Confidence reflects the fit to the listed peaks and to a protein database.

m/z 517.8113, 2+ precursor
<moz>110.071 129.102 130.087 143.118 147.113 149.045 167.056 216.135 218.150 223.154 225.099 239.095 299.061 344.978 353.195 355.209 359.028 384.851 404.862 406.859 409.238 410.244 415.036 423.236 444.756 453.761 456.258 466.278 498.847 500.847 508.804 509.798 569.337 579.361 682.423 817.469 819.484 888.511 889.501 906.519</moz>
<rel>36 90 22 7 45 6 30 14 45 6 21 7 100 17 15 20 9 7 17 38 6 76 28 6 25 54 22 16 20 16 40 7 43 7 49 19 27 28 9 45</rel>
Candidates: {"KSHILTHAK": "secure"}
Modified residues: none
Calculated mass: 1033.6033 Da
Mass error: +4.6 ppm
Backbone bonds with an ion: 8 of 8
From protein: Transcriptional repressor protein YY1 (YY1, P25490)
Location: 401-409
Species: Homo sapiens
Residues whose order the peaks leave open: none
Peak annotations:
129.10,y1-18
410.24,y7^2
453.76,y8^2
682.42,y6
218.15,y2
147.11,y1
906.52,y8
569.34,y5
508.80,prec-18^2
110.07,immonium H
888.51,b8
819.48,y7
444.76,b8^2
456.26,y4
130.09,y1-17
225.10,internal SH
355.21,y3
817.47,b7
466.28,b4
353.20,b3
216.14,b2
579.36,b5
409.24,b7^2
423.24,internal LTHA

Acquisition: Species of origin: Homo sapiens. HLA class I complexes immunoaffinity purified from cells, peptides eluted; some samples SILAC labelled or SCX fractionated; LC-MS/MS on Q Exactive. Recorded for this sample: strain: SUP-B15; material: cells; extract: HLA class I bound peptides (immunoprecipitation); method: Q Exactive. Peptides were fragmented with HCD.